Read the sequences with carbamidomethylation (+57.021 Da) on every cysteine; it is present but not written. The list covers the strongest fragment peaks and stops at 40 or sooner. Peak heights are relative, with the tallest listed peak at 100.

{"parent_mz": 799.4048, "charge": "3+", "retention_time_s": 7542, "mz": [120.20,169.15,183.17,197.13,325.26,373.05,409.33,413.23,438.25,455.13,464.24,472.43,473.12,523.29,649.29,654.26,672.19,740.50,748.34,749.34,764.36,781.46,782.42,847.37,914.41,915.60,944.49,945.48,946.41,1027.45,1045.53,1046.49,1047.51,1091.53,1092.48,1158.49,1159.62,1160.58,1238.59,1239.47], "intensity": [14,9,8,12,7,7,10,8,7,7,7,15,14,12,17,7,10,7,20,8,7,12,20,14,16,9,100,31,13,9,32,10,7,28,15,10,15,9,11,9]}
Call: LSDKDIIEMIFFPVVNEACR
Estimated confidence: 90%
Modified residues: only the fixed ones | Elemental formula: C107H170N26O32S2 | Theoretical neutral mass: 2395.1916 Da | Backbone bonds with an ion: 8 of 19 | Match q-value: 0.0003 | Source protein: Uncharacterized protein (A0A3Q7JDN9) | Organism: Solanum lycopersicum | Order not shown by the fragments: L1-E8, N16-R20
Annotation: {"y8": 944.49, "b9": 1045.53, "y8 iso1": 945.48, "y9": 1091.53, "y6": 748.34, "y5": 649.29, "b8": 914.41, "y9 iso1": 1092.48, "y7": 847.37, "imm. F": 120.20, "b9^2+": 523.29, "y10": 1238.59, "b9 iso1": 1046.49, "b10": 1158.49, "b9-18": 1027.45, "y10 iso1": 1239.47, "b8 iso1": 915.60, "b2-18": 183.17, "y6 iso1": 749.34, "b6-18": 654.26, "y5^2+": 325.26}

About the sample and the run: The sample comes from Solanum lycopersicum. Protease for the digest: trypsin. Spectrometer: Orbitrap Exploris 480. MS2 resolution: low (0.5 m/z tolerance).